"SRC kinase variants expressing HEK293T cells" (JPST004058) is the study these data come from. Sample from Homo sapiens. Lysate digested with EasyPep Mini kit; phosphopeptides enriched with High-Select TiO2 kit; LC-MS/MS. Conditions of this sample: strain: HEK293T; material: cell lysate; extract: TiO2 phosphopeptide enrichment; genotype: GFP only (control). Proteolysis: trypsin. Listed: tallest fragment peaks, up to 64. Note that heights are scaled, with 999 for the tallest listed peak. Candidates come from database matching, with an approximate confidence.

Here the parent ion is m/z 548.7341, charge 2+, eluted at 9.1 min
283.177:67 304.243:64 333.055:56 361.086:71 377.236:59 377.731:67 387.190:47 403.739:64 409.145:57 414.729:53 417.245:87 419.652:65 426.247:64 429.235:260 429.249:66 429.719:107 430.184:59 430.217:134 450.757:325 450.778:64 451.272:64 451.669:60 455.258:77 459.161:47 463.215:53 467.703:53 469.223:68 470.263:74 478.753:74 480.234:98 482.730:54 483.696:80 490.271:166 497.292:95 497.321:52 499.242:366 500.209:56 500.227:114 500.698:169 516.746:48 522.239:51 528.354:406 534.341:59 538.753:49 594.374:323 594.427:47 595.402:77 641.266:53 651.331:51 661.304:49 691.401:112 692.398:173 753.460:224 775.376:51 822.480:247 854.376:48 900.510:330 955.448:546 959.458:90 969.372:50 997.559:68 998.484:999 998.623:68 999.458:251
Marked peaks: 497.321: y4; 594.374: y5; 429.719: y7 2+
Assignment: AS(+79.97)PS(+79.97)PPPKR [very likely, 90%]
Molecular formula: C41H71N13O18P2
Calculated mass: 1095.4515 Da
Precursor mass error: +1.9 ppm
Cleavages seen: 3 of 8
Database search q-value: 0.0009
Protein match: Serine/arginine repetitive matrix protein 1 (SRRM1, Q8IYB3)
Position in protein: 625-633
Species: Homo sapiens
Precursor neutral mass: 1095.454 Da
Order not shown by the fragments: A1-S2, P3-S4, P6-R9